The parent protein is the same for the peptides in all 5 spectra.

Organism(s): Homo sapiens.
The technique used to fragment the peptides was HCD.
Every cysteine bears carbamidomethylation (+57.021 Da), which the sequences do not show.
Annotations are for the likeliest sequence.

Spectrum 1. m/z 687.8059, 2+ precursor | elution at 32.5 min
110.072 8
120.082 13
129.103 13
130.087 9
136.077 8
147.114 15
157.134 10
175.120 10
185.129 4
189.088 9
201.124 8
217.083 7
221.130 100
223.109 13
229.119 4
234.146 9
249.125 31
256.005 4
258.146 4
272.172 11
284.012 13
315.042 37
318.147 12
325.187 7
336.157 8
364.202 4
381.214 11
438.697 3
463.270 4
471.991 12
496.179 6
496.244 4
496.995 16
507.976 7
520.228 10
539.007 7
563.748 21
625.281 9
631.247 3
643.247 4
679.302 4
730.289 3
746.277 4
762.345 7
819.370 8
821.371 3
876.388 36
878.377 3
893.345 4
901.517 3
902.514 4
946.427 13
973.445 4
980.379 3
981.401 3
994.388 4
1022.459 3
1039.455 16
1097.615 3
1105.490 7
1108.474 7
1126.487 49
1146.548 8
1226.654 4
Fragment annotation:
immonium H	110.072
immonium F	120.082
y1-H2O+	129.103
y1-NH3+	130.087
immonium Y	136.077
y1+	147.114
a2+	221.130
y2+	234.146
b2+	249.125
b3-H2O+	318.147
b3+	336.157
y3+	381.214
y8++	438.697
y4+	496.244
y9++	520.228
y10++	563.748
y5+	625.281
y6+	762.345
y7+	819.370
y8+	876.388
b9+	994.388
y9+	1039.455
y10-H2O+	1108.474
y10+	1126.487
Top candidate: TFSYGGHEDFSK
Certainty: 0.99

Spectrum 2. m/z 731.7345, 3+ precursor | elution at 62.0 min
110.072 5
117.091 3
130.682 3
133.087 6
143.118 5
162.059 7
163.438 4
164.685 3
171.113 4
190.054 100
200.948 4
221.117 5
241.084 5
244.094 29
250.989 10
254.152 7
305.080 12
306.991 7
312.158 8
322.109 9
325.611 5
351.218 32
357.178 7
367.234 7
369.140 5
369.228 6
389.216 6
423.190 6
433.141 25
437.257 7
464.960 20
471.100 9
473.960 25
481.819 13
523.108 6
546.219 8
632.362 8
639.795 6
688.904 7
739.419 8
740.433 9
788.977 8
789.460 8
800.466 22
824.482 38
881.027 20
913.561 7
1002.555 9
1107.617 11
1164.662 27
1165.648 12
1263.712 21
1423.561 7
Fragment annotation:
immonium H	110.072
int. AV-CO	143.118
a1+	162.059
int. AV	171.113
b1+	190.054
b2-CH4SO+	241.084
int. DQ	244.094
b2+	305.080
int. DQI	357.178
b3-CH4SO+	369.140
y3+	389.216
b3+	433.141
b4+	546.219
y12++	632.362
y13++	688.904
y14++	739.419
y15++	788.977
y7+	800.466
y16++	824.482
y17++	881.027
y8+	913.561
y19++	1002.555
y10+	1107.617
y11+	1164.662
y12+	1263.712
Top candidate: [Acetyl]-M[Oxidation]DQIAVTIVGGHLGLQLNQK
Certainty: 0.99

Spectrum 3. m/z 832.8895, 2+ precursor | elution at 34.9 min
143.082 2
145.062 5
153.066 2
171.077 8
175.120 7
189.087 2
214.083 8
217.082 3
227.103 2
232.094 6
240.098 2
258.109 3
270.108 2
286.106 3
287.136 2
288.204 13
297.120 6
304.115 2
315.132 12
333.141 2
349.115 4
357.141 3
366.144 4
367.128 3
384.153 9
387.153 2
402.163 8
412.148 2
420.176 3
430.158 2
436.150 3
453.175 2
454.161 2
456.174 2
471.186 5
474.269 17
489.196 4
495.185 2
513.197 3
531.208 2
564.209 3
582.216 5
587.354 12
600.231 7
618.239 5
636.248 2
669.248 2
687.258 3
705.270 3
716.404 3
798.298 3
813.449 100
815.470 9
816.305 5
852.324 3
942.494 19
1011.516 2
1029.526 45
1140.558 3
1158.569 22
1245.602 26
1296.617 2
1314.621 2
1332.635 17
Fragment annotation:
b2+	145.062
int. ST-H2O	171.077
y1+	175.120
int. ST	189.087
b3-H2O+	214.083
int. SE	217.082
int. EP	227.103
b3+	232.094
int. SSE-H2O	286.106
y2+	288.204
int. SSE	304.115
b4-H2O+	315.132
b4+	333.141
b5-H2O+	402.163
b5+	420.176
y4+	474.269
b6-H2O+	489.196
y5+	587.354
b7-H2O+	618.239
b7+	636.248
b8-H2O+	705.270
y7+	813.449
b9+	852.324
y8+	942.494
y9-H2O+	1011.516
y9+	1029.526
y10-H2O+	1140.558
y10+	1158.569
y11+	1245.602
y12-H2O+	1314.621
y12+	1332.635
Top candidate: SGSTSSESEPELGEIR
Certainty: 0.99

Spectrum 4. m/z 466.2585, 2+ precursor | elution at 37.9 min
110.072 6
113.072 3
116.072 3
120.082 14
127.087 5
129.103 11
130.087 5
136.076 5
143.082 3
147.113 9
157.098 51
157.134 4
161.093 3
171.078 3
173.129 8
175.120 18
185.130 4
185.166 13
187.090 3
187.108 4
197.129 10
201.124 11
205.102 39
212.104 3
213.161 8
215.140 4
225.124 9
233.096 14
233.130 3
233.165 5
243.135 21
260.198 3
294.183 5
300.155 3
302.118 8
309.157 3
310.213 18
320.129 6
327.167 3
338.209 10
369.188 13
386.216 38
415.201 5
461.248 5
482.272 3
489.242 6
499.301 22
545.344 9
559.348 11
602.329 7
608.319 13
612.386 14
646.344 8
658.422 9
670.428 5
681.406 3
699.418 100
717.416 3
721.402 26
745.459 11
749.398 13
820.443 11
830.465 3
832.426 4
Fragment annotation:
int. SL-CO	173.129
y1+	175.120
int. SL	201.124
a2+	205.102
int. PN	212.104
b2+	233.096
b3-H2O+	302.118
b3+	320.129
y3-NH3+	369.188
y3+	386.216
b4-H2O+	415.201
y4-NH3+	482.272
y4+	499.301
y5+	612.386
y6-H2O+	681.406
y6+	699.418
y7+	830.465
Top candidate: TMSLLPNR
Certainty: 0.99

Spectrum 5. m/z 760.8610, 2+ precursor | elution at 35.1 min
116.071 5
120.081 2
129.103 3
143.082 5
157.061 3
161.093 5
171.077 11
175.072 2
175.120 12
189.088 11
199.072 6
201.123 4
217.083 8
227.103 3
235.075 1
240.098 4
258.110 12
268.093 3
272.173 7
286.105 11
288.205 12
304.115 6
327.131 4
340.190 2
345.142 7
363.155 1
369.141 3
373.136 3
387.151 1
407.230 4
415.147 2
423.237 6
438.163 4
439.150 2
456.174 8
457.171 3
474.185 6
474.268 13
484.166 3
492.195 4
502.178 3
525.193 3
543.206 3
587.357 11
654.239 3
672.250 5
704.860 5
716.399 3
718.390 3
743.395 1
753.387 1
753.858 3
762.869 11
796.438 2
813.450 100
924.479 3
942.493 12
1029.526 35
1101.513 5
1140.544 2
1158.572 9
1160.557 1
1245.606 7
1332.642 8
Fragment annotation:
int. SS-H2O	157.061
a2+	161.093
b2-H2O+	171.077
int. SS	175.072
y1+	175.120
b2+	189.088
int. SE-H2O	199.072
int. SE	217.083
int. EP	227.103
b3-H2O+	258.110
int. SSE-H2O	286.105
y2+	288.205
int. SSE	304.115
int. PEL	340.190
b4-H2O+	345.142
b4+	363.155
y7++	407.230
b5-H2O+	474.185
y4+	474.268
b5+	492.195
y5+	587.357
y6+	716.399
y7+	813.450
y8-H2O+	924.479
y8+	942.493
y9+	1029.526
y10+	1158.572
y11+	1245.606
y12+	1332.642
Top candidate: STSSESEPELGEIR
Certainty: 0.99

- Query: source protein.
  N-acetylaspartylglutamate synthase A (RIMKLA, Q8IXN7).

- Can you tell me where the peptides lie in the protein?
  MDQIAVTIVGGHLGLQLNQK (42-61), TFSYGGHEDFSK (128-139), TMSLLPNR (299-306), SGSTSSESEPELGEIR (344-359), STSSESEPELGEIR (346-359).

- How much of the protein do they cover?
  Sequence coverage is 14% (56 of 391 residues).